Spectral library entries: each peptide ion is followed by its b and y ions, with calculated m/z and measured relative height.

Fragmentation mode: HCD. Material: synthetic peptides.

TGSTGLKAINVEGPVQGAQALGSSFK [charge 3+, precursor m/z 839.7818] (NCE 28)
147.113|0.07 <y1>
159.076|0.04 <b2>
246.108|0.03 <b3>
294.181|0.07 <y2>
347.156|0.02 <b4>
355.198|0.05 <y7 2+>
381.213|0.10 <y3>
404.178|0.01 <b5>
419.227|0.01 <y8 2+>
468.245|0.08 <y4>
472.264|0.09 <b10 2+>
517.262|0.05 <b6>
521.798|0.05 <b11 2+>
525.267|0.39 <y5>
547.285|0.09 <y11 2+>
586.320|0.02 <b12 2+>
596.820|0.02 <y12 2+>
614.830|0.09 <b13 2+>
638.351|0.26 <y6>
645.346|0.36 <y13 2+>
645.357|0.36 <b7>
663.357|0.03 <b14 2+>
673.857|0.18 <y14 2+>
709.388|0.28 <y7>
712.891|0.02 <b15 2+>
716.394|0.11 <b8>
738.378|0.02 <y15 2+>
776.920|0.02 <b16 2+>
805.431|0.08 <b17 2+>
829.478|0.18 <b9>
837.446|0.21 <y8>
901.476|0.02 <y18 2+>
908.484|0.21 <y9>
940.497|0.04 <b20 2+>
943.521|0.22 <b10>
965.505|1.00 <y10>
1025.550|0.03 <b22 2+>
1042.589|0.19 <b11>
1093.564|0.47 <y11>
1171.632|0.31 <b12>
1192.632|0.10 <y12>
1228.653|0.33 <b13>
1289.685|0.13 <y13>
1346.706|0.20 <y14>
1424.774|0.09 <b15>
1475.749|0.04 <y15>

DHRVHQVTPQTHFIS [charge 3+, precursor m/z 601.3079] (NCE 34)
106.050|0.31 <y1>
110.071|0.89 <immonium H>
127.050|0.02 <b2 2+>
219.134|0.08 <y2>
253.093|0.24 <b2>
323.164|0.12 <b5 2+>
387.194|1.00 <b6 2+>
409.194|0.07 <b3>
436.728|0.30 <b7 2+>
487.252|0.25 <b8 2+>
503.261|0.07 <y4>
508.263|0.08 <b4>
599.807|0.17 <b10 2+>
645.322|0.28 <b5>
650.331|0.25 <b11 2+>
697.365|0.05 <y12 2+>
718.861|0.09 <b12 2+>
773.380|0.04 <b6>
829.420|0.18 <y7>
872.449|0.05 <b7>
930.468|0.07 <y8>
973.496|0.07 <b8>

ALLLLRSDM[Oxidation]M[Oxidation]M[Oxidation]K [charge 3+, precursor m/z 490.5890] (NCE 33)
147.113|0.11 <y1>
185.128|0.69 <b2>
294.148|0.07 <y2>
298.213|0.15 <b3>
411.297|0.01 <b4>
441.184|0.02 <y3>
473.693|0.04 <y7 2+>
530.235|0.34 <y8 2+>
586.777|0.70 <y9 2+>
588.219|0.06 <y4>
643.319|1.00 <y10 2+>
699.861|0.07 <y11 2+>
703.246|0.01 <y5>
790.278|0.02 <y6>
946.379|0.01 <y7>
1059.463|0.01 <y8>

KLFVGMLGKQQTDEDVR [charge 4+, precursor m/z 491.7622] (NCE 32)
175.119|0.16 <y1>
195.111|0.02 <y3 2+>
242.186|0.03 <b2>
273.176|0.03 <b5 2+>
274.187|1.00 <y2>
317.146|0.01 <y5 2+>
367.669|0.01 <y6 2+>
389.214|0.10 <y3>
389.255|0.10 <b3>
488.323|0.06 <b4>
495.728|0.02 <y8 2+>
518.257|0.22 <y4>
545.345|0.50 <b5>
551.826|0.01 <b10 2+>
559.775|0.07 <y9 2+>
588.286|0.40 <y10 2+>
612.649|0.01 <y16 3+>
615.855|0.02 <b11 2+>
633.284|0.23 <y5>
644.828|0.22 <y11 2+>
676.385|0.40 <b6>
710.348|0.03 <y12 2+>
723.892|0.01 <b13 2+>
734.332|0.14 <y6>
738.859|0.02 <y13 2+>
789.469|0.02 <b7>
862.390|0.13 <y7>
990.449|0.11 <y8>
1118.544|0.01 <y9>
1175.565|0.01 <y10>

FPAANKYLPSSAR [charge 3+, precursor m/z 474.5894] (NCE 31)
175.119|0.04 <y1>
245.128|0.06 <b2>
246.156|0.01 <y2>
259.140|0.26 <y5 2+>
315.174|0.01 <b6 2+>
315.682|0.02 <y6 2+>
316.166|0.02 <b3>
333.188|0.03 <y3>
387.203|0.01 <b4>
396.706|0.02 <b7 2+>
420.220|0.15 <y4>
453.248|0.02 <b8 2+>
461.261|0.02 <y8 2+>
501.246|0.02 <b5>
517.273|1.00 <y5>
518.283|0.25 <y9 2+>
545.290|0.02 <b10 2+>
553.801|0.05 <y10 2+>
589.320|0.16 <y11 2+>
629.341|0.07 <b6>
630.357|0.21 <y6>
637.846|0.14 <y12 2+>
792.404|0.04 <b7>
793.420|0.19 <y7>
905.488|0.02 <b8>
921.515|0.02 <y8>
1035.558|0.02 <y9>
1106.595|0.01 <y10>
1177.632|0.01 <y11>

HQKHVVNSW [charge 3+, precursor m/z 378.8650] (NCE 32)
205.097|1.00 <y1>
266.125|0.95 <b2>
292.129|0.39 <y2>
315.677|0.78 <b5 2+>
365.211|0.38 <b6 2+>
394.220|0.44 <b3>
422.233|0.27 <b7 2+>
465.749|0.12 <b8 2+>
531.279|0.11 <b4>
630.347|0.39 <b5>

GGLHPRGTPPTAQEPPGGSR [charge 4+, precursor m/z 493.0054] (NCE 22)
237.127|0.09 <y5 2+>
285.653|1.00 <y6 2+>
357.861|0.01 <b11 3+>
365.193|0.03 <b4>
376.194|0.06 <y4>
381.540|0.02 <b12 3+>
414.204|0.01 <y8 2+>
424.227|0.05 <b13 3+>
437.238|0.02 <b9 2+>
467.241|0.10 <b14 3+>
473.247|0.47 <y5>
499.592|0.02 <b15 3+>
536.288|0.25 <b11 2+>
569.957|0.01 <b18 3+>
570.299|0.64 <y6>
571.807|0.39 <b12 2+>
635.836|0.54 <b13 2+>
699.342|0.09 <y7>
700.357|0.83 <b14 2+>
748.884|0.02 <b15 2+>
776.416|0.03 <b8>
1142.607|0.02 <b12>

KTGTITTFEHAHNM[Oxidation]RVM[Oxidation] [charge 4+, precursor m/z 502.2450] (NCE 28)
166.053|0.13 <y1>
230.150|0.03 <b2>
301.679|0.06 <b6 2+>
341.654|0.05 <y5 2+>
343.157|0.05 <y8 3+>
386.171|0.02 <y9 3+>
388.219|0.27 <b4>
410.184|0.03 <y6 2+>
421.223|0.03 <y3>
435.194|0.24 <y10 3+>
445.702|0.06 <y7 2+>
468.876|0.20 <y11 3+>
480.241|0.04 <b13 3+>
501.303|0.54 <b5>
514.232|0.27 <y8 2+>
568.258|0.08 <y4>
573.936|0.03 <y14 3+>
578.753|0.40 <y9 2+>
592.943|0.06 <y15 3+>
602.351|0.11 <b6>
626.626|0.08 <y16 3+>
652.287|0.90 <y10 2+>
662.836|0.05 <b12 2+>
682.301|0.04 <y5>
702.811|1.00 <y11 2+>
753.335|0.59 <y12 2+>
809.877|0.05 <y13 2+>
819.360|0.06 <y6>
890.397|0.04 <y7>

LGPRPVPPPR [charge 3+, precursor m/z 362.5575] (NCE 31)
171.113|0.10 <b2>
175.119|0.22 <y1>
185.116|0.01 <y3 2+>
212.637|0.05 <b4 2+>
233.642|0.14 <y4 2+>
261.163|0.19 <b5 2+>
272.172|0.12 <y2>
310.698|0.02 <b6 2+>
359.224|0.01 <b7 2+>
369.224|0.47 <y3>
409.753|0.01 <y7 2+>
424.267|0.09 <b4>
458.280|0.45 <y8 2+>
466.277|0.56 <y4>
486.791|1.00 <y9 2+>
521.319|0.10 <b5>
565.346|0.01 <y5>
620.388|0.29 <b6>
662.398|0.18 <y6>

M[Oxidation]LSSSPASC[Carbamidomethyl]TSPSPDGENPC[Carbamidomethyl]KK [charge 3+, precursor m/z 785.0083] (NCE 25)
261.127|0.54 <b2>
348.159|0.19 <b3>
416.703|0.06 <y7 2+>
522.223|0.07 <b5>
522.743|0.18 <y9 2+>
532.291|0.04 <y4>
614.785|0.15 <y11 2+>
658.301|0.07 <y12 2+>
777.345|0.05 <b8>
832.398|0.11 <y7>
916.401|0.56 <y17 2+>
947.425|0.05 <y8>
959.917|0.17 <y18 2+>
1003.433|0.36 <y19 2+>
1044.478|0.13 <y9>
1046.949|1.00 <y20 2+>
1103.491|0.07 <y21 2+>
1228.563|0.15 <y11>

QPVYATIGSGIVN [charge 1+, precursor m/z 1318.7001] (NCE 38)
133.061|0.15 <y1>
226.119|0.25 <b2>
232.129|0.23 <y2>
325.187|1.00 <b3>
488.250|0.29 <b4>
559.287|0.15 <b5>
660.335|0.10 <b6>

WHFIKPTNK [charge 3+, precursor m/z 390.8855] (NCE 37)
131.081|0.05 <y2 2+>
147.113|0.28 <y1>
230.132|0.14 <y4 2+>
261.156|0.54 <y2>
324.146|1.00 <b2>
362.203|0.42 <y3>
459.256|0.65 <y4>
471.214|0.60 <b3>
584.298|0.06 <b4>
587.351|0.10 <y5>